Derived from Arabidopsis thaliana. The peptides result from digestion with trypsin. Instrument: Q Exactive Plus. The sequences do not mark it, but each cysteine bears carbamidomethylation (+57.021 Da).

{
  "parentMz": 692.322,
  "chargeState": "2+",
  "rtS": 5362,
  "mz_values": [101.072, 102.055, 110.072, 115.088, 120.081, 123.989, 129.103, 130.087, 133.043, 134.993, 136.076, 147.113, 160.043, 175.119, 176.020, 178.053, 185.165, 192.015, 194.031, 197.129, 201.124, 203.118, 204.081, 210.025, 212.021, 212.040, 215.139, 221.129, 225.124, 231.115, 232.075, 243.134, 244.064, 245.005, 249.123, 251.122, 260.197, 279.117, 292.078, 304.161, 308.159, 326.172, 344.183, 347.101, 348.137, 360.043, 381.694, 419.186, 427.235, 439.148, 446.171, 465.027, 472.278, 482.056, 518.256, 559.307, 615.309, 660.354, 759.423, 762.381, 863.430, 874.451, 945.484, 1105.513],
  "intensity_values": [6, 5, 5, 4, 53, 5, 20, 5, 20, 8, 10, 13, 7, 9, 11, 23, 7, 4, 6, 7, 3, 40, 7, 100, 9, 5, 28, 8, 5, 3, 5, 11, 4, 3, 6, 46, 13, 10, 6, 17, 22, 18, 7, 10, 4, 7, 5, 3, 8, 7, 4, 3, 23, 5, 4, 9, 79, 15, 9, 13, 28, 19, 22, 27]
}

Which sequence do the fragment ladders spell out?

The precursor m/z of 692.322 at charge 2+ translates to a neutral mass of 1382.629 Da.

y ions, from the C-terminus, starting at water plus a proton (19.018):
y1 147.113: +128.095 = K
y2 260.197: +113.084 = L/I
y4 472.278: +212.081 = a gap that could be D + P
y5 559.307: +87.029 = S
y6 660.354: +101.047 = T
y7 759.423: +99.069 = V
y8 874.451: +115.028 = D
y9 945.484: +71.033 = A
y10 1105.513: +160.029 = C(+57.02)
MH+ minus the last y ion: 278.12 = a gap that could be F + M

b series read N-terminus first; origin at a proton (1.007):
b2 279.117: +278.110 = a gap that could be D + Y, or F + M
b3 439.148: +160.031 = C(+57.02)

These singly charged ions give only part of the sequence: <gap 278.110>CADVTS<gap 212.081>LK. L is written for L/I.

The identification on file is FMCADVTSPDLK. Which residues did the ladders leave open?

- FM: calculated 278.109, observed 278.110
- PD: calculated 212.080, observed 212.081
Whole peptide: calculated 1382.621 Da, measured 1382.629.

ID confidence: 0.90
Annotation:
* 120.08 = imm(F)
* 129.10 = y1-H2O
* 130.09 = y1-NH3
* 133.04 = imm(C(cam))
* 147.11 = y1
* 251.12 = a2
* 260.20 = y2
* 279.12 = b2
* 326.17 = PDL internal
* 347.10 = CAD internal
* 439.15 = b3
* 446.17 = CADV internal
* 472.28 = y4
* 559.31 = y5
* 660.35 = y6
* 759.42 = y7
* 874.45 = y8
* 945.48 = y9
* 1105.51 = y10